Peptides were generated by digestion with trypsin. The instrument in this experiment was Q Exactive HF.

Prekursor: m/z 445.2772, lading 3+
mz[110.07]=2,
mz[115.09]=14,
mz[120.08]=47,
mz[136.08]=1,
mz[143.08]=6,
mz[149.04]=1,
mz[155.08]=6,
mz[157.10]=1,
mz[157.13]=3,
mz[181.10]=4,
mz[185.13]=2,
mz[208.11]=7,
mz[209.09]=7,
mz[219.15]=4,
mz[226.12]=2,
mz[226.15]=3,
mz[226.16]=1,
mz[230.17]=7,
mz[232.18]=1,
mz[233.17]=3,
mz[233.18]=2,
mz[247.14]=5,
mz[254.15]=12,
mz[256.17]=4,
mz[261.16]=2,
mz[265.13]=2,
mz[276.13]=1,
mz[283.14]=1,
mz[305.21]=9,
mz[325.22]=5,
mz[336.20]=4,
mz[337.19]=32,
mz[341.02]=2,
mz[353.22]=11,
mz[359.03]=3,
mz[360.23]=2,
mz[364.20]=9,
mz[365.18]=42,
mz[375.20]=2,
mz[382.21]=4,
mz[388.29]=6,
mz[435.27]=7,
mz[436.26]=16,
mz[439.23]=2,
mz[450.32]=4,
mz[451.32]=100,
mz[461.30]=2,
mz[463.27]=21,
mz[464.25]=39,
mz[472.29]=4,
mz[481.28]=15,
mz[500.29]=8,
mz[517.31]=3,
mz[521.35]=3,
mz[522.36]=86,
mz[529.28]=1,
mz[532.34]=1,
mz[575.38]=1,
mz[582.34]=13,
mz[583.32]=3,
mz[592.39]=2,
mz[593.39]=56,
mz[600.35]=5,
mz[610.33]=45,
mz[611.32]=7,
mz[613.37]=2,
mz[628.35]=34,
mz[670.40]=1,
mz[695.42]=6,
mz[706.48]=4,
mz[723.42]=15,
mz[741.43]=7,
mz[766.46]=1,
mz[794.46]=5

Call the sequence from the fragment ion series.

The precursor is at m/z 445.2772, its charge is 3+, and its neutral mass is 1332.810 Da.

y series, read from the C-terminus, beginning at water plus a proton (19.018):
y1 451.32: +432.30 = K(+304.21)
y2 522.36: +71.04 = A
y3 593.39: +71.03 = A
y4 706.48: +113.09 = L/I
Mass difference, last y ion to MH+: 627.34 = a gap (residues unknown)

b ions in order from the N-terminus, measured from a proton (1.007):
b2 226.12: +225.11 = a mass that would fit P + Q
b3 283.14: +57.02 = G
b4 382.21: +99.07 = V
b5 481.28: +99.07 = V
b6 628.35: +147.07 = F
b7 741.43: +113.08 = L/I
Subtracting water and the last b ion from MH+: 574.38 = a gap (residues unknown)

Combined: [225.11 Da]GVVFLAAK[+304.2071]. These steps give only the mass of each gap. Leu and Ile weigh the same, so both are written L.

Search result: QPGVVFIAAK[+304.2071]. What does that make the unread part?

225.11: QP, 225.111 by calculation
Calculated mass 1332.809 Da; observed 1332.810 Da.

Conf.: very high
What each peak is: y1 = 451.32 | y1++ = 226.16 | y2 = 522.36 | y3 = 593.39 | y4 = 706.48 | b2 = 226.12 | b3 = 283.14 | b4 = 382.21 | b5 = 481.28 | b6 = 628.35 | b7 = 741.43 | y3-H2O = 575.38 | b2-H2O = 208.11 | b2-NH3 = 209.09 | b3-H2O = 265.13 | b4-H2O = 364.20 | b4-NH3 = 365.18 | b5-H2O = 463.27 | b5-NH3 = 464.25 | b6-H2O = 610.33 | b6-NH3 = 611.32 | b7-H2O = 723.42 | b8-H2O = 794.46 | a6 = 600.35 | int AA-CO = 115.09 | int AA = 143.08 | int PG = 155.08 | int GV = 157.10 | int IA-CO = 157.13 | int IA = 185.13 | int VF-CO = 219.15 | int FI-CO = 233.17 | int VF = 247.14 | int PGV = 254.15 | int GVV = 256.17 | int FI = 261.16 | int PGVV = 353.22 | int VFI = 360.23 | int PGVVF = 500.29 | int PGVVFI = 613.37 | F immonium = 120.08 | whole tag = 305.21